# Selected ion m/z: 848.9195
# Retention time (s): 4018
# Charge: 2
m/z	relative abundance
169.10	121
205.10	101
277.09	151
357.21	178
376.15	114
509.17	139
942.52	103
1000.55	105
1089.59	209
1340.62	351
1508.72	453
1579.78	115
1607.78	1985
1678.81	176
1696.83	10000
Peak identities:
y(4)+	357.21
y(9)+	942.52
y(10)+	1089.59
b(4)+	509.17
b(11)+	1340.62
b(13)+	1508.72
b(14)+	1607.78
a(2)+	205.10
a(14)+	1579.78
precursor+	1696.83
M(ox)EV internal	376.15
Top hit: TMM(ox)EVFLQEKSPAVA, 50%; or TM(ox)MEVFLQEKSPAVA, 40%
Too few site-determining ions to place the modification firmly.
Protein match: Ubiquitin-associated protein 2-like (UBAP2L, Q14157)

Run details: The origin of the sample is Homo sapiens. Sample details: run type: fraction series; strain: SK-N-MC expressing HLA-A*02:01; material: cells; health: Ewing sarcoma; treatment: untreated; extract: HLA class I peptides (bb7.2 immunoprecipitation); fraction: 10. Take into account that no protease digestion was applied to these peptides. Instrument: Orbitrap Fusion.